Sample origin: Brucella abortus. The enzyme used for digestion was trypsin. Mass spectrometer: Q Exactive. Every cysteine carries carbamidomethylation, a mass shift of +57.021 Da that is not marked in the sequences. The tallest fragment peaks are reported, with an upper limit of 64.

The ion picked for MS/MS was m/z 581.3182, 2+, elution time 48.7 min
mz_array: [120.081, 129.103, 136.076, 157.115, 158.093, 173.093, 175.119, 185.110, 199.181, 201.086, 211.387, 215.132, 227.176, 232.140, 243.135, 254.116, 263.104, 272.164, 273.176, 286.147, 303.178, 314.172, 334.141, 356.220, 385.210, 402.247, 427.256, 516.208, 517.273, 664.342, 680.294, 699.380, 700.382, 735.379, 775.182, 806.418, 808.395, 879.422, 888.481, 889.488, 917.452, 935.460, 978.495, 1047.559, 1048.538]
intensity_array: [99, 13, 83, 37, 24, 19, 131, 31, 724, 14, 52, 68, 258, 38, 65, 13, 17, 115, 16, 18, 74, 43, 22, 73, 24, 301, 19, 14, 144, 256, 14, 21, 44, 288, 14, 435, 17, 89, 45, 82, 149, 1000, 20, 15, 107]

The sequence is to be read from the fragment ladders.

The 2+ precursor at m/z 581.3182 corresponds to a neutral mass of 1160.622 Da.

The y ions, taken from the C-terminus, build up from water plus a proton (19.018):
y1 175.119: +156.101 = R
y2 232.140: +57.021 = G
y3 303.178: +71.038 = A
y4 402.247: +99.069 = V
y5 517.273: +115.026 = D
y6 664.342: +147.069 = F
y7 735.379: +71.037 = A
y8 806.418: +71.039 = A
y9 935.460: +129.042 = E
y10 1048.538: +113.078 = L/I
From the final y ion to the whole peptide (MH+): 113.09 = L/I

b series, reading in from the N-terminus, initial value a proton (1.007):
b2 227.176: +226.169 = a gap consistent with L/I + L/I
b3 356.220: +129.044 = E
b4 427.256: +71.036 = A

This spectrum was matched to IIEAAFDVAGR, which has a computed mass of 1160.619 Da. Telling L from I takes more than these masses.

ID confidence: confident, 99%
Marked peaks:
y1: 175.119
y2: 232.140
y3: 303.178
y4: 402.247
y5: 517.273
y6: 664.342
y7: 735.379
y8: 806.418
y9: 935.460
y10: 1048.538
b2: 227.176
b3: 356.220
b4: 427.256
y1-NH3: 158.093
y9-H2O: 917.452
a2: 199.181
int. EA-CO: 173.093
int. EA: 201.086
int. IE: 243.135
int. FD: 263.104
int. IEA: 314.172
int. AFD: 334.141
int. IEAA: 385.210
immonium F: 120.081